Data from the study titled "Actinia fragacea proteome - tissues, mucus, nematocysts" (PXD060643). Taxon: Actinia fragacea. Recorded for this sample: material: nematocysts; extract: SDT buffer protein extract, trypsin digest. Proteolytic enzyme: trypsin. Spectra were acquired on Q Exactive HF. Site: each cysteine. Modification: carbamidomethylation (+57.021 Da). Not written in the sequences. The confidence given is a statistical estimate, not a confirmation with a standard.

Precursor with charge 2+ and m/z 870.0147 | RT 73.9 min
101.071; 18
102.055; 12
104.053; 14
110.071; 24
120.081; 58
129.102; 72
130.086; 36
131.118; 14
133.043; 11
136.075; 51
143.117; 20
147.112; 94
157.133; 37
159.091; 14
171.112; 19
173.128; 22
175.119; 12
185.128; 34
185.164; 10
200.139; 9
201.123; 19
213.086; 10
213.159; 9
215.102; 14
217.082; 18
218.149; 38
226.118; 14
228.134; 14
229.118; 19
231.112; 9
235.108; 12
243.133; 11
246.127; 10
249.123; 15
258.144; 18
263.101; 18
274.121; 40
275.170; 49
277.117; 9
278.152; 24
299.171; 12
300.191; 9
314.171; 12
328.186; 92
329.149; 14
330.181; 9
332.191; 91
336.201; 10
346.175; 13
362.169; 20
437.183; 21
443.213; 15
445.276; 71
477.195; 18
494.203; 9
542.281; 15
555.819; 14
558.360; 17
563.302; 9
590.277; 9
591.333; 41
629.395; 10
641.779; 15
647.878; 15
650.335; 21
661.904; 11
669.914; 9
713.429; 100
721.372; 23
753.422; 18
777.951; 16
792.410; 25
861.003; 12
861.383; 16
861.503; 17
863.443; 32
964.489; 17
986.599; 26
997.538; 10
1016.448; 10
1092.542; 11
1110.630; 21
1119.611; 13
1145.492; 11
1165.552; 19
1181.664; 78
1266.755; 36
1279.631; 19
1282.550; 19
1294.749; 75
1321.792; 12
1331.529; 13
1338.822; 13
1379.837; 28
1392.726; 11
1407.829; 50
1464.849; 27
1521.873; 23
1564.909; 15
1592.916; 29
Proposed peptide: ALESPVRPFLAILGGAK
Confidence in the match: secure, 99%
Mods: none; Mass error: +0.4 ppm; Share of listed intensity explained: 61%; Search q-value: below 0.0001; Neutral mass: 1738.015 Da; Order not shown by the fragments: A1-L2, P5-R7, P8-F9
Labelled peaks: 147.112 -> y(1) +K, 218.149 -> y(2) +A, 275.170 -> y(3) +G, 332.191 -> y(4) +G, 445.276 -> y(5) +L, 558.360 -> y(6) +I, 629.395 -> y(7) +A, 986.599 -> y(10) +PFL, 1338.822 -> y(13) +PVR, 669.914 -> y(13)++, 713.429 -> y(14)++ +S, 777.951 -> y(15)++ +E, 185.128 -> b(2) +AL, 314.171 -> b(3) +E, 753.422 -> b(7), 997.538 -> b(9) +PF, 1110.630 -> b(10) +L, 555.819 -> b(10)++, 1181.664 -> b(11) +A, 591.333 -> b(11)++, 1294.749 -> b(12) +I, 647.878 -> b(12)++, 1407.829 -> b(13) +L, 1464.849 -> b(14) +G, 1521.873 -> b(15) +G, 1592.916 -> b(16) +A, 129.102 -> y(1)-H2O, 130.086 -> y(1)-NH3, 200.139 -> y(2)-H2O, 201.123 -> y(2)-NH3, 258.144 -> y(3)-NH3, 1321.792 -> y(13)-NH3, 157.133 -> a(2), 1266.755 -> a(12), 1379.837 -> a(13), 1564.909 -> a(16), 861.003 -> precursor-H2O++, 861.503 -> precursor-NH3++, 143.117 -> int(LG-CO), 171.112 -> int(LG), 217.082 -> int(ES), 228.134 -> int(LGG), 243.133 -> int(LE), 299.171 -> int(LGGA), 102.055 -> imm(E), 120.081 -> imm(F)